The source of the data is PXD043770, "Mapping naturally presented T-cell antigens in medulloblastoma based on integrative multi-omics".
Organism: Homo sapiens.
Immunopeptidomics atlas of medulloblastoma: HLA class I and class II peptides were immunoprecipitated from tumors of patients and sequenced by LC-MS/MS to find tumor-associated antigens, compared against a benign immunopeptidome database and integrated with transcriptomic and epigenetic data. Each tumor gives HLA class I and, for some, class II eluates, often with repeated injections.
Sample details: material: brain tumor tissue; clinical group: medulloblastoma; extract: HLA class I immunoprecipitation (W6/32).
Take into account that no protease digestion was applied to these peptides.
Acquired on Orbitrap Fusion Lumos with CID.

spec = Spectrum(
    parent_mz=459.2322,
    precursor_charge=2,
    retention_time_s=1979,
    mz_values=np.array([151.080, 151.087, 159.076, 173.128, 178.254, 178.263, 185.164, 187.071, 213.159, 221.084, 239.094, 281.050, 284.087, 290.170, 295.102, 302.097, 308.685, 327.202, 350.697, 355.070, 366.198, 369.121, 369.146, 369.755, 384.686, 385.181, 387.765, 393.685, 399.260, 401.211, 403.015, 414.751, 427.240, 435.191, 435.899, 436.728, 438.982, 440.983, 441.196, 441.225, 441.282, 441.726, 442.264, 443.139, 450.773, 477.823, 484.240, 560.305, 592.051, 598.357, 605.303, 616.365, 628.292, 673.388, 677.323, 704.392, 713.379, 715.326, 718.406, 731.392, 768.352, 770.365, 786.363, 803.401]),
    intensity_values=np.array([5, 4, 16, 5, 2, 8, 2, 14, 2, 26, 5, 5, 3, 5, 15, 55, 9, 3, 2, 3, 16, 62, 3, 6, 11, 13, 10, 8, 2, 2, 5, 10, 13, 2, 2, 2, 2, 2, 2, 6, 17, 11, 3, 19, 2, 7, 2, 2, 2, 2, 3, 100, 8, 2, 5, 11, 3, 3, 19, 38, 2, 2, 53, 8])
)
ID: DADPTKSAL
Estimated probability: 99%
PTMs: none; Formula: C38H64N10O16; Mass error: -0.4 ppm; Bond coverage: 5 of 8; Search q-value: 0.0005; Taxon: Homo sapiens; Measured neutral mass: 916.450 Da; Residues whose order the peaks leave open: D1-A2, P4-K6
Fragment ions:
y_3	290.17
y_6	616.37
y_6 2+	308.69
y_7	731.39
y_7 2+	366.20
b_2	187.07
b_3	302.10
b_6	628.29
b_7	715.33
b_8	786.36
b_8 2+	393.69
y_6-H2O	598.36
y_7-H2O	713.38
b_3-H2O	284.09
b_8-H2O	768.35
a_2	159.08
PTK internal	327.20